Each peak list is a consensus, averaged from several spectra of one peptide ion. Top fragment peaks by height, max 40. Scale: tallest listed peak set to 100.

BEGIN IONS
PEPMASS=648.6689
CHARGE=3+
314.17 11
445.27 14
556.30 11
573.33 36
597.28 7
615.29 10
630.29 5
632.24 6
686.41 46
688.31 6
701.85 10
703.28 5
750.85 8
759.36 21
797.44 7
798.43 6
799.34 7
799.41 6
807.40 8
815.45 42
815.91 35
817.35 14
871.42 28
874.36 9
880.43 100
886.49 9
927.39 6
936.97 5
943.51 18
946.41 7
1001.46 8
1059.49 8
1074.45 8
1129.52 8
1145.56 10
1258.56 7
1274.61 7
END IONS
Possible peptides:
1. AIELDKESDGAELQNALK	0.99
PTMs: none
Molecular formula: C82H138N22O32
Calculated monoisotopic mass: 1942.9848 Da
Intensity explained: 81%
Stretches of unproven order: S8-D9, N15-K18
Fragment matches: 880.43 = y16^2+, 686.41 = y6, 815.45 = y7, 573.33 = y5, 815.91 = y15^2+, 871.42 = y16-H2O^2+, 759.36 = y14^2+, 943.51 = y9, 445.27 = y4, 314.17 = b3, 556.30 = y5-NH3, 701.85 = y13^2+, 1145.56 = y11, 886.49 = y8, 750.85 = y14-NH3^2+, 1129.52 = b11, 1001.46 = b9, 797.44 = y7-H2O, 1258.56 = b12, 1274.61 = y12, 799.41 = b7, 798.43 = y7-NH3, 936.97 = y17^2+

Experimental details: This one is from Zea mays. The fragmentation method was CID.